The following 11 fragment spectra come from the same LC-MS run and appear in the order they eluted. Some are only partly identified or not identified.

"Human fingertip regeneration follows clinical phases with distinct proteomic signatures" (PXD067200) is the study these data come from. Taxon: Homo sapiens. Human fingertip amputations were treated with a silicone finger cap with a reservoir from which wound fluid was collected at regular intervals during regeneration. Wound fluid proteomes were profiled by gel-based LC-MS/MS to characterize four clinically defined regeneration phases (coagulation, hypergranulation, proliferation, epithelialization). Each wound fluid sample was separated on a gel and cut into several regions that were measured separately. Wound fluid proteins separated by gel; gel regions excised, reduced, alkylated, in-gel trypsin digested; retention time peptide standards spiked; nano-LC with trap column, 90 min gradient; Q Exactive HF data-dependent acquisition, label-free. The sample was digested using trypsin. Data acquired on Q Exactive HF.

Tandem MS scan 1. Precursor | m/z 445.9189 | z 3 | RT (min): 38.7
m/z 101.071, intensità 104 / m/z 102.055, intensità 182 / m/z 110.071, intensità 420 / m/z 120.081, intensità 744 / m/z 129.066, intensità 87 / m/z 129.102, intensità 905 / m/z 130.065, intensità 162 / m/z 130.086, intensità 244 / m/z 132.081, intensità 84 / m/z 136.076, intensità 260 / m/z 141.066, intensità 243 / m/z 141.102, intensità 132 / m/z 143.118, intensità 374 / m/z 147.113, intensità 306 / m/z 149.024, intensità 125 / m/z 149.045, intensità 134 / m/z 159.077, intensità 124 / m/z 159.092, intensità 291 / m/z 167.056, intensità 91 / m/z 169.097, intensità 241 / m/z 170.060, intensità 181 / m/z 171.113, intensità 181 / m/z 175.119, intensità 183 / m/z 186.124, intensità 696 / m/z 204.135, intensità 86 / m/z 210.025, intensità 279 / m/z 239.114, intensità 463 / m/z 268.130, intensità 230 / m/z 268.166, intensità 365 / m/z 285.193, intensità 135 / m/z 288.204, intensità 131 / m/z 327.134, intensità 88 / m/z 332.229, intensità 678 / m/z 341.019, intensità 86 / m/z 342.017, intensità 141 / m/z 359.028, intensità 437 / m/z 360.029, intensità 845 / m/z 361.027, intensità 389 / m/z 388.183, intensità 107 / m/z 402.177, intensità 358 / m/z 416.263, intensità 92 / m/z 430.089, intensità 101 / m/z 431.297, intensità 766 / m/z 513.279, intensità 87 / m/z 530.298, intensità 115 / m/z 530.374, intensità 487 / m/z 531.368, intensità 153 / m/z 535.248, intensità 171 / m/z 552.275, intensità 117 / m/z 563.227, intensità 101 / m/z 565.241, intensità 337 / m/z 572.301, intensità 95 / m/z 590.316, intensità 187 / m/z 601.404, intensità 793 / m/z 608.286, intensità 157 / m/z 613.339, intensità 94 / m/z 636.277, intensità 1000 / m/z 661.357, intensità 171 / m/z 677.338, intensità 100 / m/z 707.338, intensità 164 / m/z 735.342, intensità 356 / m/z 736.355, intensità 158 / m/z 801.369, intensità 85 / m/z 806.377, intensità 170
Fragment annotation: 110.071 = imm H; 129.102 = y1-H2O; 130.086 = y1-NH3; 136.076 = imm Y; 147.113 = y1; 239.114 = b2; 332.229 = y2; 402.177 = b3; 431.297 = y3; 530.374 = y4; 565.241 = b4; 601.404 = y5; 608.286 = a5; 636.277 = b5; 735.342 = b6; 806.377 = b7
Best hit: THYYAVAVVK[Carbamidomethyl]K (prob. 75%)

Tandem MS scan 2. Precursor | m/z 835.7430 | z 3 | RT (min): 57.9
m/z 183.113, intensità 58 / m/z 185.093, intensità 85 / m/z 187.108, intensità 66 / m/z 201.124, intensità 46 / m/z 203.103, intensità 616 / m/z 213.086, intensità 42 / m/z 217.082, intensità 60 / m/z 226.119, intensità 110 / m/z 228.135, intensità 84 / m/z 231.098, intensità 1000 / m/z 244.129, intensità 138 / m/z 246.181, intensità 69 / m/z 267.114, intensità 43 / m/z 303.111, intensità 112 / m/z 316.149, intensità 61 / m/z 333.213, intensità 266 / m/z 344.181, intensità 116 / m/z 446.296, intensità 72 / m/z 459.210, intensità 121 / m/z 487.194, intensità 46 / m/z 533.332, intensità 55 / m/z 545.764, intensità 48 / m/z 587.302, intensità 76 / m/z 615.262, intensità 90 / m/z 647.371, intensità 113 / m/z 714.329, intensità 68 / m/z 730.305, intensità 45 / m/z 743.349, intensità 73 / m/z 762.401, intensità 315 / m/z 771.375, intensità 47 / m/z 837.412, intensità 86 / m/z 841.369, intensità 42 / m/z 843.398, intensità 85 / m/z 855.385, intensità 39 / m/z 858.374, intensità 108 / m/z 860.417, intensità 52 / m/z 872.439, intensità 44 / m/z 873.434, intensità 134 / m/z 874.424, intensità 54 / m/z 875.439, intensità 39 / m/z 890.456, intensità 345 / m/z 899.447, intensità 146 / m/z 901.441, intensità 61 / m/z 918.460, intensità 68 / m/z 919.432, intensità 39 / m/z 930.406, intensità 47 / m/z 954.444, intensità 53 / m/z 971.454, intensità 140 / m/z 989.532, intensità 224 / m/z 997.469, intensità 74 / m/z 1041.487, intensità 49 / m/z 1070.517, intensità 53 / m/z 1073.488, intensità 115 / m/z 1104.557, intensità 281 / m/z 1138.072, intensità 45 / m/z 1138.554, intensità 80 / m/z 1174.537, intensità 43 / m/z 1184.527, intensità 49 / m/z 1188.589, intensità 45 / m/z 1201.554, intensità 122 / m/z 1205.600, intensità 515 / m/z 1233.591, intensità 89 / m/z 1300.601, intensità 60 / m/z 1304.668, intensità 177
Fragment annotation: nothing assigned
Best hit: unassigned

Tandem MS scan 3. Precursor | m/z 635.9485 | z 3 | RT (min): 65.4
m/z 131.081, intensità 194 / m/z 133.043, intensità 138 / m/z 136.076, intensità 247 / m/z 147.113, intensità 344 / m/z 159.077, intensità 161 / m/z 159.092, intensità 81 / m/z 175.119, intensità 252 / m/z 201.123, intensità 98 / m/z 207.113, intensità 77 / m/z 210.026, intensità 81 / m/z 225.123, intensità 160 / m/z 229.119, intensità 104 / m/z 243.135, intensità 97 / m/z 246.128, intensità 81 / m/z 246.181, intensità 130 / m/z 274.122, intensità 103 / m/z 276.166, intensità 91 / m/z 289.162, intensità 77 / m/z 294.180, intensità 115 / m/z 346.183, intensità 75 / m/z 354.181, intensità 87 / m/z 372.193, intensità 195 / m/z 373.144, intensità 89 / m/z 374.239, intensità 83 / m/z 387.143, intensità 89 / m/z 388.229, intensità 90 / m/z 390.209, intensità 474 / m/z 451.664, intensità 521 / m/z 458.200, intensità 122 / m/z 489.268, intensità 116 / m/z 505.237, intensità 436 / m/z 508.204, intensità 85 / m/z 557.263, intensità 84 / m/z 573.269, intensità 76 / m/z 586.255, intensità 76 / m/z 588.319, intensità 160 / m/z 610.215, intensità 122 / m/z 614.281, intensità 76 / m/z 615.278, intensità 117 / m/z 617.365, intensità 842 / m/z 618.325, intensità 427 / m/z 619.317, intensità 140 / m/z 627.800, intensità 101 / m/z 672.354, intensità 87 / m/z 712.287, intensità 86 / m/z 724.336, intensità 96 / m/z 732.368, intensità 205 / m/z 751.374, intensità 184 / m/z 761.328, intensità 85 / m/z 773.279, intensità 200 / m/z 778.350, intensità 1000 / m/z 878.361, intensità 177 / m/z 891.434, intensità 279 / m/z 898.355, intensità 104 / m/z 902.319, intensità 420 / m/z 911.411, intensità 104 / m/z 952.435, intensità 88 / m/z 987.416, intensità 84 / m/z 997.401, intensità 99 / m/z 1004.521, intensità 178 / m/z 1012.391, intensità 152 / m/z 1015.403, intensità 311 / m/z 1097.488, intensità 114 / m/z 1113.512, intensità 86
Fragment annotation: 133.043 = imm C(cam); 136.076 = imm Y; 159.077 = a2; 175.119 = y1; 201.123 = int. LD-CO; 225.123 = int. EL-H2O; 229.119 = int. LD; 243.135 = int. EL; 246.128 = int. LC[Carbamidomethyl]-CO; 274.122 = int. LC[Carbamidomethyl]; 276.166 = y2; 387.143 = b6^2; 390.209 = y3; 451.664 = b7^2; 505.237 = y4; 508.204 = b8^2; 610.215 = b5; 618.325 = y5; 761.328 = y6-NH3; 773.279 = b6; 778.350 = y6; 891.434 = y7; 902.319 = b7; 987.416 = a8; 997.401 = b8-H2O; 1004.521 = y8; 1015.403 = b8
Best hit: ADRDQYELLC[Carbamidomethyl]LDNTR, carrying an aluminium ion in place of three protons (+23.958 Da) at an undetermined site (prob. 90%)

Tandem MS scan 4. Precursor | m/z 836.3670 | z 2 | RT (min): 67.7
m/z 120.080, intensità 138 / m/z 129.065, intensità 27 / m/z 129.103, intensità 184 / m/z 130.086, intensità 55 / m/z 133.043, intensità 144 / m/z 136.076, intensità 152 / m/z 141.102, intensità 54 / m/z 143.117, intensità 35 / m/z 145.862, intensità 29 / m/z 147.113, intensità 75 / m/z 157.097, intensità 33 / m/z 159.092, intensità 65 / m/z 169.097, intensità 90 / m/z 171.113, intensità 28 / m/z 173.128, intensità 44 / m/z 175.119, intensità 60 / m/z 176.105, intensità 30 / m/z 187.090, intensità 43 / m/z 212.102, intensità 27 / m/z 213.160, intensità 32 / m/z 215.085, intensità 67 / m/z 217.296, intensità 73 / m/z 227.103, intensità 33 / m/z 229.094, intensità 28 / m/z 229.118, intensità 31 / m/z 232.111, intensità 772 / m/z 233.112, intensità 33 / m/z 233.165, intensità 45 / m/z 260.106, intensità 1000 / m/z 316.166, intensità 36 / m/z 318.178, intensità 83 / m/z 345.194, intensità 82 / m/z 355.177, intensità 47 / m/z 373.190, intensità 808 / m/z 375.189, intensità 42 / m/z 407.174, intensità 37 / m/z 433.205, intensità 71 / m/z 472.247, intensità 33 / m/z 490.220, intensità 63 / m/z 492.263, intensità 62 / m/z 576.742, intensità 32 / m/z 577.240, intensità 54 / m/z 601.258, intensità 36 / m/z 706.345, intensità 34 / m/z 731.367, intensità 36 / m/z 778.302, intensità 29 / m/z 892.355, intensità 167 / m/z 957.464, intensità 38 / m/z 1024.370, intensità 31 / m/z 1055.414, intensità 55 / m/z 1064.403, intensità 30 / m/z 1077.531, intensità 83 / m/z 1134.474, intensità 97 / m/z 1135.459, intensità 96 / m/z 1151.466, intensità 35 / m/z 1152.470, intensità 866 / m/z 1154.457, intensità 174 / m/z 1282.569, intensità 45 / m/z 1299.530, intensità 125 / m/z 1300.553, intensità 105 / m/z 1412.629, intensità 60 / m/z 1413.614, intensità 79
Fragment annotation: 120.080 = imm F; 129.103 = y1-H2O; 130.086 = y1-NH3; 133.043 = a1; 136.076 = imm Y; 147.113 = y1; 213.160 = int. VL; 232.111 = a2; 260.106 = b2; 318.178 = y3; 345.194 = a3; 355.177 = b3-H2O; 373.190 = b3; 433.205 = y4; 490.220 = y5; 576.742 = y11^2; 601.258 = y6-NH3; 778.302 = y7; 892.355 = y9; 1055.414 = y10; 1135.459 = y11-NH3; 1152.470 = y11; 1299.530 = y12; 1412.629 = y13
Best hit: C[Carbamidomethyl]VLFPYGGC[Carbamidomethyl]QGN[Deamidated]GNK (prob. 98%)
Error: +0.8 ppm

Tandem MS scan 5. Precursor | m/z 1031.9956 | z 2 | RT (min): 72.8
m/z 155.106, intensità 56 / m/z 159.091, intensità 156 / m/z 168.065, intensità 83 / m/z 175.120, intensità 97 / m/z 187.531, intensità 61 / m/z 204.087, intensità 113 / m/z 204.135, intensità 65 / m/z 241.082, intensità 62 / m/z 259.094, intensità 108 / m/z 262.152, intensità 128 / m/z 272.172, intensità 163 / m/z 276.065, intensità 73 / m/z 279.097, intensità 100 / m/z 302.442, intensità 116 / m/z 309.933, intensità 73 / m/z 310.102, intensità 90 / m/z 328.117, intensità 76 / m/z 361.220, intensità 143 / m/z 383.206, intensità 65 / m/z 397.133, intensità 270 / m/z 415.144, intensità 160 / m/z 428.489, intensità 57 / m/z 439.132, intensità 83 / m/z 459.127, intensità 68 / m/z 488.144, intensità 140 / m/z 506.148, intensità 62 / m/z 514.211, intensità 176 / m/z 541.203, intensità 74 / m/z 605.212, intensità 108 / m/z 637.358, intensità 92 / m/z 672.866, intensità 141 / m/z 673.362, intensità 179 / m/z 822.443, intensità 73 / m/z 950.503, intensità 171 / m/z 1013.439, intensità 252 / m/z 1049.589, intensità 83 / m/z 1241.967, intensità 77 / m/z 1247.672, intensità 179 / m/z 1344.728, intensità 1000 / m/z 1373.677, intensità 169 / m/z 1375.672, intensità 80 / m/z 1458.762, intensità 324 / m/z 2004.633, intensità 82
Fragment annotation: 175.120 = y1; 241.082 = b2-H2O; 259.094 = b2; 262.152 = y2; 328.117 = b3-H2O; 361.220 = y3; 488.144 = b4-H2O; 506.148 = b4; 605.212 = b5; 637.358 = y5; 672.866 = y12^2; 673.362 = y12^2 13C; 822.443 = y7; 950.503 = y8; 1049.589 = y9; 1247.672 = y11; 1344.728 = y12; 1458.762 = y13
Best hit: [Acetyl]-DTSC[Carbamidomethyl]VNPPTVQNAYIVSR (prob. 85%)
Error: -1.1 ppm

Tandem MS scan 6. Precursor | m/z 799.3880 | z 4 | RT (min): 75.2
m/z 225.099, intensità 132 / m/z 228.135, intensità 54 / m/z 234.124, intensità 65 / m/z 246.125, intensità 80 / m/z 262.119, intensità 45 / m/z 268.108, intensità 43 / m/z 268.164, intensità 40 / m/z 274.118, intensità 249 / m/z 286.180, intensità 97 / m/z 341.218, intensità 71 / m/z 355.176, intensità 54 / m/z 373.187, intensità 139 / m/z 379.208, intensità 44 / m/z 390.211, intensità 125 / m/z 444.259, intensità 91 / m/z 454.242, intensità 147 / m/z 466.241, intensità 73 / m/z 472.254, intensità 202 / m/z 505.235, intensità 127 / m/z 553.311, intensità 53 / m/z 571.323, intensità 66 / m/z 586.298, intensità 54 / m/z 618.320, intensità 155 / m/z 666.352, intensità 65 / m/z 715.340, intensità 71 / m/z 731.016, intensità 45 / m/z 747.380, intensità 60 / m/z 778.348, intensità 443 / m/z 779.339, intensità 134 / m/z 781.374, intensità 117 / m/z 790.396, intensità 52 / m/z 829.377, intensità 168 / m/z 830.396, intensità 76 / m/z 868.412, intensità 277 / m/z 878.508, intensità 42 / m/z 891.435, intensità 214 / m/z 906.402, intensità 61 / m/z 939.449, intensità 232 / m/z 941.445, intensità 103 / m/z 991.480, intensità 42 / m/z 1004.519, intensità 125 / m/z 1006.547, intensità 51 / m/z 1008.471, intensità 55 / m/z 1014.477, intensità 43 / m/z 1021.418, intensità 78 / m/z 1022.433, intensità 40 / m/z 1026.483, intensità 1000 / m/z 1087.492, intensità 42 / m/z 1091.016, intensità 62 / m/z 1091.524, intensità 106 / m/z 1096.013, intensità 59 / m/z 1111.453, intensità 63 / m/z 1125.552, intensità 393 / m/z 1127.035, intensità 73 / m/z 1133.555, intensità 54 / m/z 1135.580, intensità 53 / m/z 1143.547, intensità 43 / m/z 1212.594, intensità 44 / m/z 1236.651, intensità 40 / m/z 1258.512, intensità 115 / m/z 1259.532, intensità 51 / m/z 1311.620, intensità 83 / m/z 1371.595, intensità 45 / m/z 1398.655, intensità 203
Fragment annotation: 225.099 = b2; 373.187 = y3-NH3; 390.211 = y3; 505.235 = y4; 586.298 = b5; 618.320 = y5; 715.340 = b6; 731.016 = b18^3; 778.348 = y6; 829.377 = b7; 891.435 = y7; 941.445 = y15^2; 1004.519 = y8; 1087.492 = b18-NH3^2; 1091.524 = y17^2; 1096.013 = b18^2; 1127.035 = y18^2; 1133.555 = y9; 1143.547 = b19-H2O^2
Best hit: HSTIFENLANK[Carboxymethyl]ADRDQYELLC[Carbamidomethyl]LDNTR (prob. 70%)

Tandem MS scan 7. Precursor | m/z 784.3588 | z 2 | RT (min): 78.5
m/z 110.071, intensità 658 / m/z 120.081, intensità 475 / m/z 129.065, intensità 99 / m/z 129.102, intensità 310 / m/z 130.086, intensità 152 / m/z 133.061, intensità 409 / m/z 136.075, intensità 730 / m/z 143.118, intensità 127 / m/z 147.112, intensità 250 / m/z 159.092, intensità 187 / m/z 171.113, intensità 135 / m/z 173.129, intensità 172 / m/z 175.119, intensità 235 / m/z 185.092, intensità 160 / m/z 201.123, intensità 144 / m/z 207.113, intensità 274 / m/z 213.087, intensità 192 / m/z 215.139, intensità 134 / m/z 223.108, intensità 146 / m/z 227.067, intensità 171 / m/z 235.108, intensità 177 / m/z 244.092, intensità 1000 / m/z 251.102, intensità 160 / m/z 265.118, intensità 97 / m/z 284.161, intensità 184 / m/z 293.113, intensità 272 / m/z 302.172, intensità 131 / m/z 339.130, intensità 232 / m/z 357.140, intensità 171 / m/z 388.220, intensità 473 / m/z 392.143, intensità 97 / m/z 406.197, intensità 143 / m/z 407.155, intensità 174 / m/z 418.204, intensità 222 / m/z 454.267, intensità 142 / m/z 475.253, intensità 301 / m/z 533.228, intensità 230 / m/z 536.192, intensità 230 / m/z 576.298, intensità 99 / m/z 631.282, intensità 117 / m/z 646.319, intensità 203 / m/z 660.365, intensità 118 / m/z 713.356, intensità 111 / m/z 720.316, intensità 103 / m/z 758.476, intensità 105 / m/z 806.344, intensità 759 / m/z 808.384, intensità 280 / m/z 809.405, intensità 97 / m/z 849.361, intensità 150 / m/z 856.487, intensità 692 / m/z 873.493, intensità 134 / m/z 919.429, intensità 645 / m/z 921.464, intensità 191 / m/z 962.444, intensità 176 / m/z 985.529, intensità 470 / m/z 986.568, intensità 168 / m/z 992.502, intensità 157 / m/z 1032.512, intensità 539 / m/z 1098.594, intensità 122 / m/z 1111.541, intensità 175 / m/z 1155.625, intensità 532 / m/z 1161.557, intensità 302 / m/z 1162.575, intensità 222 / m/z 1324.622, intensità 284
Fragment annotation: 136.075 = imm Y; 175.119 = y1; 227.067 = b2-NH3; 244.092 = b2; 406.197 = int. YEL; 407.155 = b3; 418.204 = y3; 533.228 = y4; 536.192 = b4; 646.319 = y5; 806.344 = y6; 919.429 = y7; 1032.512 = y8; 1161.557 = y9; 1324.622 = y10
Best hit: DQYELLC[Carbamidomethyl]LDNT[Formyl]R (prob. 90%)
Error: +2.9 ppm

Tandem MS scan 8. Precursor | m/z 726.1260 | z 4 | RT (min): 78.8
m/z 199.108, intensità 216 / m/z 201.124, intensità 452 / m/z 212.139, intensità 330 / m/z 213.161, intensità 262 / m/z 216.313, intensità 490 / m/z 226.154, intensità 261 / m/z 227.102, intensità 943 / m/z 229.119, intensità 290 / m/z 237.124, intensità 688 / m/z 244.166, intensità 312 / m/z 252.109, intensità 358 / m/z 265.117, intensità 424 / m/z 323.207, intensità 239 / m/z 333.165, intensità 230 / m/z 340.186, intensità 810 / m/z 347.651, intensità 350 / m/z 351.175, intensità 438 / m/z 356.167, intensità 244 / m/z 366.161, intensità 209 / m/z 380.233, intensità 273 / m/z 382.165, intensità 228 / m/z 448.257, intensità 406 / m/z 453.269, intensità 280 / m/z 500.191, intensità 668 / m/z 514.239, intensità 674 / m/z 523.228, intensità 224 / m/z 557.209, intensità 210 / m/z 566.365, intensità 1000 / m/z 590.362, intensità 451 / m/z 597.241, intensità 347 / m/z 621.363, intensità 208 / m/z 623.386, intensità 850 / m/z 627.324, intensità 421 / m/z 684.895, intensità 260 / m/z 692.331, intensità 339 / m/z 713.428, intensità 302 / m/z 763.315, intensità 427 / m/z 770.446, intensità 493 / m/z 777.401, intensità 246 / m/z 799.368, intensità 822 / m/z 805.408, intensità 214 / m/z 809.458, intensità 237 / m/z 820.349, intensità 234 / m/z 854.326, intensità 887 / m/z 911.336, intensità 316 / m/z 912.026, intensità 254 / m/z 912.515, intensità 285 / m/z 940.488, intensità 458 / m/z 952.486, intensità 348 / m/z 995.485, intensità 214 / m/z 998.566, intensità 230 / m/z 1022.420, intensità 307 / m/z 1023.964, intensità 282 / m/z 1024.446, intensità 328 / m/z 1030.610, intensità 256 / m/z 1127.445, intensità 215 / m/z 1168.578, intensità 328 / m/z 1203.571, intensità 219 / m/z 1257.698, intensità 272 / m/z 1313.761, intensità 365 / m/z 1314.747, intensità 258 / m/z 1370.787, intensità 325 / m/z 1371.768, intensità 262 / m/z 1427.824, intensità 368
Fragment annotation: 226.154 = y2-H2O; 244.166 = y2; 340.186 = int. PEL; 347.651 = b6^2; 453.269 = int. PELL; 500.191 = b4; 597.241 = b5; 621.363 = int. PAPELL; 623.386 = y5; 770.446 = y6; 854.326 = b7; 1022.420 = b9; 1030.610 = y8; 1313.761 = y11; 1370.787 = y12; 1427.824 = y13
Best hit: THTC[Carbamidomethyl]PPC[Carbamidomethyl]PAPELLGGPSVFLFPPK[Carbamidomethyl]PK (prob. 35%)

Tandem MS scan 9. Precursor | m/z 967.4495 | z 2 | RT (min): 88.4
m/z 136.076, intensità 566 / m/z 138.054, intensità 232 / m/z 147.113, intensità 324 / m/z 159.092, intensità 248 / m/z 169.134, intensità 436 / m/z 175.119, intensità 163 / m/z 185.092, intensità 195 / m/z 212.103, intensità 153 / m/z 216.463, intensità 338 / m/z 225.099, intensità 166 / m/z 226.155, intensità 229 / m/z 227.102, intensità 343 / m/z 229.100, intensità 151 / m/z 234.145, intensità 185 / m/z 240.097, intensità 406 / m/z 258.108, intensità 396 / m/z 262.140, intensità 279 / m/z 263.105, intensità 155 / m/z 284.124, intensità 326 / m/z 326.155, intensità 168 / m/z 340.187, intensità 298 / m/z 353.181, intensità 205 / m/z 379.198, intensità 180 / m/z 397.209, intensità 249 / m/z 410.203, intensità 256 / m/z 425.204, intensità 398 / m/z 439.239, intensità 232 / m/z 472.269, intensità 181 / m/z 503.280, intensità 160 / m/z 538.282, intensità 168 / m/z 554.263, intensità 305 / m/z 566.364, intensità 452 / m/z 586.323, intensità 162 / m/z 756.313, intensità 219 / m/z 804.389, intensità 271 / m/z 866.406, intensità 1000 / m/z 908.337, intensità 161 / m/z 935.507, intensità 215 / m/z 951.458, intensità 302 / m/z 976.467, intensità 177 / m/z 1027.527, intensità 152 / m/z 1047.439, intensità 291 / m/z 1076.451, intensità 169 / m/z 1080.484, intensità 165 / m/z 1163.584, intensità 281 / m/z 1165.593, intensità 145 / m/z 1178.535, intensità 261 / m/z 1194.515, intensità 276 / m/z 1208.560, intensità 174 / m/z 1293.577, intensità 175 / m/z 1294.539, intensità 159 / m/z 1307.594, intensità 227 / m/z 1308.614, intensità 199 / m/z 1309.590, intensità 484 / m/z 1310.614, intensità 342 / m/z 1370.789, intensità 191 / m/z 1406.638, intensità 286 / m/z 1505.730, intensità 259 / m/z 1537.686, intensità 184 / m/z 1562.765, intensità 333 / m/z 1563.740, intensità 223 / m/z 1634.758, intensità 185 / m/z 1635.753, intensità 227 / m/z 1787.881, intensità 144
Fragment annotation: 136.076 = imm Y; 147.113 = y1; 185.092 = b2-H2O; 262.140 = y2; 326.155 = int. PPM; 379.198 = b4-H2O; 397.209 = b4; 425.204 = y3; 439.239 = int. PPML; 538.282 = y4; 554.263 = int. PPMLD; 866.406 = y15^2; 976.467 = y8; 1178.535 = y10; 1293.577 = y11; 1406.638 = y12; 1537.686 = y13; 1634.758 = y14; 1635.753 = y14 13C
Best hit: TTPPMLDSDGSFFLYS[Formyl]K (prob. 85%)
Error: +1.5 ppm

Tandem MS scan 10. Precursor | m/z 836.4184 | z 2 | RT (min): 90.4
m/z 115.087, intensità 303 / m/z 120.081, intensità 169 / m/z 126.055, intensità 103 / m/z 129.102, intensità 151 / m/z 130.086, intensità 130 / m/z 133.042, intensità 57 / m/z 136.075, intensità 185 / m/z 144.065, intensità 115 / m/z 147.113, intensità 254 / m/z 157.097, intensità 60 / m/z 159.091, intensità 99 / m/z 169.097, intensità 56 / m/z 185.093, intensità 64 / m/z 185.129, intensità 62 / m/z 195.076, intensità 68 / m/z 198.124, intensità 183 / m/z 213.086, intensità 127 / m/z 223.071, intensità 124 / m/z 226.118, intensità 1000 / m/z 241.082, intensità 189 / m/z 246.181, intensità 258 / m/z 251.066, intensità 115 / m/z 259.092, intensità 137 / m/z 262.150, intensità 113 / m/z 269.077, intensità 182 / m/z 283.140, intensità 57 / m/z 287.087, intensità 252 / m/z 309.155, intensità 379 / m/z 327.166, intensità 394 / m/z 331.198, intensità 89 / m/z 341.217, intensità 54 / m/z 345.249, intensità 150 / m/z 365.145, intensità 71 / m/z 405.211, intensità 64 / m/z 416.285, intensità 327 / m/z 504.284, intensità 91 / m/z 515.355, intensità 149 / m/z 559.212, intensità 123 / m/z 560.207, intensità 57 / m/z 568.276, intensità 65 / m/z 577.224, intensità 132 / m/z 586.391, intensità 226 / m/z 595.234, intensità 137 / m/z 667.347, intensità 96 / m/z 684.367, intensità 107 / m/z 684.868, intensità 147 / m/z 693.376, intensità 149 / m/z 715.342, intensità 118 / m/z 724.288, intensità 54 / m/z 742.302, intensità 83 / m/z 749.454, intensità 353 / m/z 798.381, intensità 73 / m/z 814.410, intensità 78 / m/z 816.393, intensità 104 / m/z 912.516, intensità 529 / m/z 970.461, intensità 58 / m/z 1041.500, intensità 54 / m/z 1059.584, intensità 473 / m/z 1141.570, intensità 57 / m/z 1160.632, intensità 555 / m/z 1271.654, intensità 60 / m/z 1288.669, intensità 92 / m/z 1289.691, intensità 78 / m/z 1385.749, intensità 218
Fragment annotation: 120.081 = imm F; 129.102 = y1-H2O; 130.086 = y1-NH3; 136.075 = imm Y; 144.065 = a1; 147.113 = y1; 185.093 = int. DP-CO; 198.124 = int. PQ-CO; 213.086 = int. DP; 226.118 = int. PQ; 246.181 = y2; 259.092 = a2; 269.077 = b2-H2O; 287.087 = b2; 309.155 = int. PQT-H2O; 327.166 = int. PQT; 341.217 = int. AVAV; 345.249 = y3; 405.211 = int. YAVA; 416.285 = y4; 515.355 = y5; 586.391 = y6; 595.234 = b5-H2O; 684.367 = y12-H2O^2; 684.868 = y12-NH3^2; 693.376 = y12^2; 742.302 = b6-H2O; 749.454 = y7; 912.516 = y8; 1059.584 = y9; 1160.632 = y10; 1271.654 = y11-NH3; 1385.749 = y12
Best hit: [Acetyl]-EDPQTFYYAVAVVK (prob. 80%)

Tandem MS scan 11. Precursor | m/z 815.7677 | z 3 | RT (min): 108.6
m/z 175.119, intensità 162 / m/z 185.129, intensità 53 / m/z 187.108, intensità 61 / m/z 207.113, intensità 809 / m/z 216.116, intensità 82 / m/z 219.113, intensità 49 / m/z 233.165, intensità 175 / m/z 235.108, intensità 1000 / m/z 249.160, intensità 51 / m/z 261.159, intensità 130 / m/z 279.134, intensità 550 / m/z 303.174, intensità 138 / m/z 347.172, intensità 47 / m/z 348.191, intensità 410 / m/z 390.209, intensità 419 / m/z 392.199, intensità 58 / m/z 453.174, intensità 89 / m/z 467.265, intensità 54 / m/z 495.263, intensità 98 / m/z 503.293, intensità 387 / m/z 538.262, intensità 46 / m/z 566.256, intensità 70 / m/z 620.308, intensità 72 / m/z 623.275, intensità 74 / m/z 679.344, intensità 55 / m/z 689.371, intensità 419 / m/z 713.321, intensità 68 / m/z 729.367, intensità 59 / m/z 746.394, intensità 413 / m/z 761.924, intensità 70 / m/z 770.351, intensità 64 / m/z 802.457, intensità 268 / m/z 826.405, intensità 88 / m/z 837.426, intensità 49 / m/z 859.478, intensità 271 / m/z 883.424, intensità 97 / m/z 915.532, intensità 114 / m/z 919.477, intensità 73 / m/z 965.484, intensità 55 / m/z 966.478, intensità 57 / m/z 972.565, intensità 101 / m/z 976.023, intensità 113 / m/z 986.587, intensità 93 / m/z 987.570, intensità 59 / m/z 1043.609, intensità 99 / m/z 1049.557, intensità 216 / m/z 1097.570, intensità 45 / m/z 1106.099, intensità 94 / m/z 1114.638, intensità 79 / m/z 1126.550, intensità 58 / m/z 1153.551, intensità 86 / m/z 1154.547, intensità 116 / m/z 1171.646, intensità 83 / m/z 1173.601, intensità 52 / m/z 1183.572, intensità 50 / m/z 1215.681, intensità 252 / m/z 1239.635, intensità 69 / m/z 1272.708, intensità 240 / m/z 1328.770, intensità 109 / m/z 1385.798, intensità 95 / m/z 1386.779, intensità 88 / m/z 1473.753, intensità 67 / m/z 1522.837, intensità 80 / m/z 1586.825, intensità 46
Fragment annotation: nothing assigned
Best hit: no confident match